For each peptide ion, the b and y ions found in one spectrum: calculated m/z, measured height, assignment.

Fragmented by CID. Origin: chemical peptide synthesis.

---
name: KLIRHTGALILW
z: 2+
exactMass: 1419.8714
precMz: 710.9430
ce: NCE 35
ions:
  205.097: 1  # y1
  242.186: 1  # b2
  318.181: 6  # y2
  355.270: 1  # b3
  375.243: 1  # b6^2
  431.265: 1  # y3
  439.272: 1  # b8^2
  495.814: 15  # b9^2
  511.371: 2  # b4
  552.356: 56  # b10^2
  590.353: 1  # y10^2
  608.898: 100  # b11^2
  615.386: 1  # y5
  646.896: 2  # y11^2
  648.430: 2  # b5
  672.408: 1  # y6
  749.478: 3  # b6
  773.456: 1  # y7
  806.500: 1  # b7
  877.537: 3  # b8
  910.515: 2  # y8
  990.621: 7  # b9
  1066.616: 2  # y9
  1103.705: 14  # b10
  1179.700: 1  # y10
  1216.789: 2  # b11
  1292.784: 1  # y11

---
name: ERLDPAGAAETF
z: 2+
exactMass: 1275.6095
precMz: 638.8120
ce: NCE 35
ions:
  267.134: 16  # y2
  286.151: 1  # b2
  341.680: 1  # b6^2
  370.190: 1  # b7^2
  396.177: 4  # y3
  399.235: 1  # b3
  405.709: 4  # b8^2
  467.214: 6  # y4
  514.262: 19  # b4
  538.251: 5  # y5
  556.273: 100  # b11^2
  574.291: 1  # y11^2
  595.272: 5  # y6
  611.315: 1  # b5
  666.309: 1  # y7
  682.352: 9  # b6
  739.373: 4  # b7
  763.362: 15  # y8
  810.410: 31  # b8
  878.389: 1  # y9
  881.448: 18  # b9
  991.473: 1  # y10
  1010.490: 29  # b10
  1111.538: 4  # b11
  1147.574: 1  # y11

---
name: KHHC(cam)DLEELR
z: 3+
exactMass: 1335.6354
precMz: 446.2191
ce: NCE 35
ions:
  144.605: 1  # y2^2
  175.119: 6  # y1
  202.114: 2  # b3^2
  209.126: 1  # y3^2
  266.161: 7  # b2
  273.648: 3  # y4^2
  282.129: 5  # b4^2
  288.203: 53  # y2
  339.642: 26  # b5^2
  387.703: 17  # y6^2
  396.185: 22  # b6^2
  403.220: 14  # b3
  417.246: 34  # y3
  460.706: 11  # b7^2
  467.719: 26  # y7^2
  525.227: 30  # b8^2
  536.248: 37  # y8^2
  546.288: 56  # y4
  563.251: 1  # b4
  581.769: 4  # b9^2
  604.777: 100  # y9^2
  659.372: 35  # y5
  678.278: 4  # b5
  774.399: 11  # y6
  791.362: 1  # b6
  920.404: 1  # b7
  934.430: 8  # y7
  1049.447: 1  # b8
  1071.489: 1  # y8

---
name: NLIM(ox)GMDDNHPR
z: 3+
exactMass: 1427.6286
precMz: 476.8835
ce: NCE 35
ions:
  175.119: 1  # y1
  205.119: 1  # y3^2
  228.134: 10  # b2
  262.140: 1  # y4^2
  272.172: 6  # y2
  341.218: 12  # b3
  377.167: 3  # y6^2
  409.231: 2  # y3
  442.688: 2  # y7^2
  471.198: 28  # y8^2
  488.254: 1  # b4
  523.274: 2  # y4
  544.716: 90  # y9^2
  545.275: 25  # b5
  579.239: 4  # b10^2
  601.258: 100  # y10^2
  627.766: 3  # b11^2
  638.300: 1  # y5
  676.316: 1  # b6
  753.327: 1  # y6
  791.343: 1  # b7
  884.368: 1  # y7
  906.370: 1  # b8
  941.389: 1  # y8
  1157.471: 1  # b10

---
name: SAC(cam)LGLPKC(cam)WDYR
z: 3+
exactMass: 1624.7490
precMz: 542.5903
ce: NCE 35
ions:
  159.076: 2  # b2
  175.119: 2  # y1
  227.108: 2  # y3^2
  319.107: 12  # b3
  320.148: 1  # y4^2
  338.182: 26  # y2
  400.163: 3  # y5^2
  414.226: 7  # b8^2
  432.191: 9  # b4
  453.209: 3  # y3
  464.211: 5  # y6^2
  489.213: 6  # b5
  494.241: 5  # b9^2
  512.737: 24  # y7^2
  569.279: 6  # y8^2
  587.281: 2  # b10^2
  597.790: 73  # y9^2
  602.297: 6  # b6
  639.289: 4  # y4
  644.794: 18  # b11^2
  654.332: 49  # y10^2
  699.349: 5  # b7
  726.326: 2  # b12^2
  734.347: 100  # y11^2
  769.866: 4  # y12^2
  799.319: 2  # y5
  827.444: 1  # b8
  927.414: 1  # y6
  987.475: 1  # b9
  1024.467: 1  # y7

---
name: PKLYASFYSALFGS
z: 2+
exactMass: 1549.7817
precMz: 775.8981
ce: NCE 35
ions:
  226.155: 3  # b2
  310.140: 14  # y3
  339.239: 6  # b3
  404.224: 1  # b7^2
  423.224: 8  # y4
  494.261: 4  # y5
  502.302: 16  # b4
  529.271: 3  # b9^2
  564.790: 15  # b10^2
  573.340: 45  # b5
  581.293: 9  # y6
  621.332: 14  # b11^2
  660.372: 21  # b6
  694.866: 44  # b12^2
  723.377: 35  # b13^2
  727.372: 5  # y13^2
  744.356: 43  # y7
  807.440: 64  # b7
  891.425: 9  # y8
  970.503: 38  # b8
  978.457: 9  # y9
  1049.494: 16  # y10
  1057.535: 16  # b9
  1128.572: 38  # b10
  1212.557: 7  # y11
  1241.656: 100  # b11
  1325.641: 6  # y12
  1388.725: 8  # b12
  1445.746: 1  # b13
  1453.736: 1  # y13

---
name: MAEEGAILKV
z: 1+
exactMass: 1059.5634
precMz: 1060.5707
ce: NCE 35
ions:
  332.127: 3  # b3
  359.265: 5  # y3
  461.170: 7  # b4
  472.349: 13  # y4
  518.192: 3  # b5
  543.386: 7  # y5
  589.229: 50  # b6
  600.408: 23  # y6
  702.313: 100  # b7
  729.451: 25  # y7
  815.397: 84  # b8
  858.493: 12  # y8
  929.530: 4  # y9
  943.492: 46  # b9